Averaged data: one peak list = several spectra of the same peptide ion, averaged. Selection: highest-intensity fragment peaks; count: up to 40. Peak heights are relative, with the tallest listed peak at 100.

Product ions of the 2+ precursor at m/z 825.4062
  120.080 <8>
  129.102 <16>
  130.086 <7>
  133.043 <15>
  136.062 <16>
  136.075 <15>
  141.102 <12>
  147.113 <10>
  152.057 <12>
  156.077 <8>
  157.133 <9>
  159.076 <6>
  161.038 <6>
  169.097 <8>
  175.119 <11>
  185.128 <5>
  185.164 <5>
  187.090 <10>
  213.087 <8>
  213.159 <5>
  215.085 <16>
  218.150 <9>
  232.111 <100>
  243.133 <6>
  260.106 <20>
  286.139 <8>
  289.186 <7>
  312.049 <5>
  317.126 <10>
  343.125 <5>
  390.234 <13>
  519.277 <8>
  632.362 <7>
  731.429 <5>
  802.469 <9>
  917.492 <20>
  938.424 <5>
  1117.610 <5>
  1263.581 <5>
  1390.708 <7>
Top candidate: C[Carbamidomethyl]VGTDSIN[Deamidated]AVLETAAK, 99%
Share of listed intensity explained: 64%
Bond coverage: 12 of 15
Order taken from the database: C1-V2, T4-D5, S6-I7
Peaks accounted for:
mz,ion
129.102,y1-H2O
130.086,y1-NH3
133.043,a1
147.113,y1
159.076,internal GT
185.164,internal VL-CO
213.159,internal VL
218.150,y2
232.111,a2
243.133,internal LE
260.106,b2
286.139,internal N[Deamidated]AV
289.186,y3
317.126,b3
390.234,y4
519.277,y5
632.362,y6
731.429,y7
802.469,y8
917.492,y9
1117.610,y11
1390.708,y14

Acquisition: Organism of origin: Escherichia coli. Dissociation method: HCD.